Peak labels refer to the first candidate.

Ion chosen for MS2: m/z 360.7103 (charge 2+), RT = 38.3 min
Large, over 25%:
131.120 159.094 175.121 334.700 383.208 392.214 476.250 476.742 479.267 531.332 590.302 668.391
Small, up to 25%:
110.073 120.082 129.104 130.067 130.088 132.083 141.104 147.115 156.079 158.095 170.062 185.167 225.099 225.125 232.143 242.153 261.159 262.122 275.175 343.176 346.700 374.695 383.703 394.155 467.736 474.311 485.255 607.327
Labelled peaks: 479.267: y5, 590.302: y6-NH3, 607.327: y6, 147.115: y1, 129.104: y1-H2O, 275.175: y3, 120.082: imm. F, 485.255: b5-H2O, 262.122: internal-GFG, 242.153: b2, 225.125: b2-NH3, 130.088: y1-NH3
Sequence: LQGFGAK
Probability: 95%
Modifications: none; Formula: C33H53N9O9; Matched intensity: 26%; Cleavages seen: 4 of 6; Precursor neutral mass: 719.406 Da; Peptide ends: one end was not made by the enzyme; Order not fixed by the main ion series: G3-F4, G5-A6

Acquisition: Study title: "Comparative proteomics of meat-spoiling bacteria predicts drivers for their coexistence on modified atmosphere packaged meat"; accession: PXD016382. Conditions of this sample: material: bacterial cells; medium: meat simulation medium; time: exponential growth phase. Digestion was done with trypsin. Fragmentation was carried out by HCD, with Q Exactive HF-X as the instrument.